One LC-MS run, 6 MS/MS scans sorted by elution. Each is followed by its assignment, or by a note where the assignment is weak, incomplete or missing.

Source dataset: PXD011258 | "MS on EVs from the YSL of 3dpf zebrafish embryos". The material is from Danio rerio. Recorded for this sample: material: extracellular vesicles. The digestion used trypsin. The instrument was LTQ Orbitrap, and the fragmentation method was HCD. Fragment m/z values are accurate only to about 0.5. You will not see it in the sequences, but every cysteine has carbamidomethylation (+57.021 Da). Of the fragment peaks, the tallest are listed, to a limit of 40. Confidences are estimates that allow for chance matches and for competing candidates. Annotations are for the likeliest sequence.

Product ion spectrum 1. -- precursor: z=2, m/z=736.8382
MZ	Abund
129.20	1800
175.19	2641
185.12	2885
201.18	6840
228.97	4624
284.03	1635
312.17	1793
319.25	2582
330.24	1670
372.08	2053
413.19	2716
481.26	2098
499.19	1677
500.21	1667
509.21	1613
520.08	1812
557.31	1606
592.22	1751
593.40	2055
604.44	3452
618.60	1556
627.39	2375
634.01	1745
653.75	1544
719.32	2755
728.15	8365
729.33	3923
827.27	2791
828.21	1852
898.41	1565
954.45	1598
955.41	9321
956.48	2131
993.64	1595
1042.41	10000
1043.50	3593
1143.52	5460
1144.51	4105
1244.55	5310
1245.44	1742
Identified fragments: y1 (175.19) | y4 (627.39) | y6 (827.27) | y7 (898.41) | y8 (955.41) | y9 (1042.41) | y10 (1143.52) | y11 (1244.55) | b2 (228.97) | b3 (330.24) | y3-NH3 (481.26) | b3-H2O (312.17) | b4-H2O (413.19) | b6-H2O (557.31) | a2 (201.18) | y6+i (828.21) | y8+i (956.48) | y9+i (1043.50) | y10+i (1144.51) | y11+i (1245.44)
First choice: DLTTSGAVTQ[Deamidated]CYR
Posterior probability: 80%
Alternative assignments: none of these (prob. 20%)
Observed mass: 1471.662 Da

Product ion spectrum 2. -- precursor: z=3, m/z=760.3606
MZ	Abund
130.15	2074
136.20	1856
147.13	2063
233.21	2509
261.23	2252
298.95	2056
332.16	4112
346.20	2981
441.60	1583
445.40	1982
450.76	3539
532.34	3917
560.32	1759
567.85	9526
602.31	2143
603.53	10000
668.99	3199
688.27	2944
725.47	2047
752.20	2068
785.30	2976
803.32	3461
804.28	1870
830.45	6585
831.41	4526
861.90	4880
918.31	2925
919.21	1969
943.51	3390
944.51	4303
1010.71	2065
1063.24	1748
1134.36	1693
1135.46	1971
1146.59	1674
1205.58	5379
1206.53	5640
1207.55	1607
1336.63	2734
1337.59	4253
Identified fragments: y1 (147.13) | y3 (346.20) | y4 (445.40) | y5 (560.32) | y8 (830.45) | y9 (943.51) | b7 (803.32) | b8(2+) (450.76) | b9(2+) (532.34) | b10 (1134.36) | b10(2+) (567.85) | b11 (1205.58) | b11(2+) (603.53) | b12 (1336.63) | b12(2+) (668.99) | b13(2+) (725.47) | b17(2+) (918.31) | y1-NH3 (130.15) | b7-H2O (785.30) | y6 or a6 (688.27) | Y immonium (136.20) | b7+i (804.28) | y8+i (831.41)
First choice: [Acetyl]-ADRDESSPYAAMLAAQDVAQK
Posterior probability: 30%
Alternative assignments: none of these (prob. 70%)
Observed mass: 2278.060 Da

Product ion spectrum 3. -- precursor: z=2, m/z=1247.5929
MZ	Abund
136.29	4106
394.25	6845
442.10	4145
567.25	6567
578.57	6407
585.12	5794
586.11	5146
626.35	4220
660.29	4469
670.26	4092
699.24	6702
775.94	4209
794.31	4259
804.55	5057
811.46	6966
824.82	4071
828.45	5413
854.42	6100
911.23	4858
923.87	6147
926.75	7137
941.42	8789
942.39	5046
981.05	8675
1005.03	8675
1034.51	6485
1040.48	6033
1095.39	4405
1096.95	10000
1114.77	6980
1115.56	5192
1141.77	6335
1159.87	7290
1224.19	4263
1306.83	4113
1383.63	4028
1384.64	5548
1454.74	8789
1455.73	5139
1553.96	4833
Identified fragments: nothing assigned
First choice: unassigned
Observed mass: 2493.171 Da

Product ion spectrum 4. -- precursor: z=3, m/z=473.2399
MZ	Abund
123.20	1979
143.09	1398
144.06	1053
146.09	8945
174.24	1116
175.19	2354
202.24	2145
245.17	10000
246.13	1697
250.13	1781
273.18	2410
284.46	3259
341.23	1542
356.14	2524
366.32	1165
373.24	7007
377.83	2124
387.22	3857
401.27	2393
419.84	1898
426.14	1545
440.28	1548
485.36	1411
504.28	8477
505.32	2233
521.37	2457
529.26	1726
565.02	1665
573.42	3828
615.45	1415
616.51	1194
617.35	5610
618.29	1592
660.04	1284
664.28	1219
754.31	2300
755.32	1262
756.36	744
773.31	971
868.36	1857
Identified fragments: y1 (175.19) | y3 (373.24) | y4 (504.28) | y5 (617.35) | y6 (754.31) | y6(2+) (377.83) | y7 (868.36) | y9(2+) (573.42) | b2 (273.18) | b3 (387.22) | b5 (664.28) | b6(2+) (401.27) | a2 (245.17) | y4+i (505.32) | y5+i (618.29) | y6+i (755.32)
First choice: [Delta:H(2)C(2)]-VFNYNHLMPTR
Posterior probability: 85%
Alternative assignments: none of these (prob. 15%)
Bonds covered: 8 of 10 | Protein match: Large ribosomal subunit protein eL27 (rpl27, Q7ZV82) | Position in protein: 74-84 | Observed mass: 1416.698 Da

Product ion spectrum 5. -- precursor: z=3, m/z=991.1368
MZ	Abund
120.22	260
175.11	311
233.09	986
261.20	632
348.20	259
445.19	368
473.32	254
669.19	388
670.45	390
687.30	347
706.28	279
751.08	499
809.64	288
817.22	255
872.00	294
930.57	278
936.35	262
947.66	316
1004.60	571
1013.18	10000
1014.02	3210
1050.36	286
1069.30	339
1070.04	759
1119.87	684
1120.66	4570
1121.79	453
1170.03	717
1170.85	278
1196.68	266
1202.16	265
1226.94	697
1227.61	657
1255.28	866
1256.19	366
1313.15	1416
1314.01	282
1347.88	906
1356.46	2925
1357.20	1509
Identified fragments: y1 (175.11) | y6 (706.28) | y14(2+) (872.00) | y17(2+) (1013.18) | y21(2+) (1226.94) | y22(2+) (1255.28) | y24(2+) (1356.46) | b2 (261.20) | b3 (348.20) | b9 (947.66) | b4-H2O (445.19) | b9-NH3 (930.57) | b13-H2O(2+) (670.45) | a2 (233.09)
First choice: FLSN[Deamidated]GNVTIPGQQDRDMYVETVEAMR
Posterior probability: 45%
Alternative assignments: FLSNGNVTIPGQ[Deamidated]QDRDMYVETVEAMR (prob. 30%); FLSNGNVTIPGQQ[Deamidated]DRDMYVETVEAMR (prob. 10%); FLSNGN[Deamidated]VTIPGQQDRDMYVETVEAMR (prob. 5%)
Same sequence; the site is what is uncertain.
Protein match: Myosin-9 isoform X1 (myh9b, A0AC58J082) | Position in protein: 307-332 | Observed mass: 2970.389 Da

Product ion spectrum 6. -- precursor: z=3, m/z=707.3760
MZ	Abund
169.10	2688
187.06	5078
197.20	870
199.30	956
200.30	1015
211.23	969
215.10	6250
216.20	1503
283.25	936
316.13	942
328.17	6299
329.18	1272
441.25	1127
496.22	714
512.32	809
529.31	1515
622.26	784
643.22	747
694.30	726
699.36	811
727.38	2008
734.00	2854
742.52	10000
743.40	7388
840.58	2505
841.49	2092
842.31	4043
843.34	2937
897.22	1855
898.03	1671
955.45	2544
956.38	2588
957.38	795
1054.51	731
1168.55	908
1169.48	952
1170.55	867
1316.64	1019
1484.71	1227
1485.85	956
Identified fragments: y8 (727.38) | y9 (842.31) | y10 (955.45) | y11 (1054.51) | y12 (1168.55) | y14(2+) (694.30) | y15(2+) (742.52) | y17(2+) (840.58) | y18(2+) (897.22) | b2 (215.10) | b3 (328.17) | b4 (441.25) | a2 (187.06)
First choice: DVILPVPAFNVIN[Deamidated]GGSHAGNK
Posterior probability: 95%
Bonds covered: 10 of 20 | Observed mass: 2119.106 Da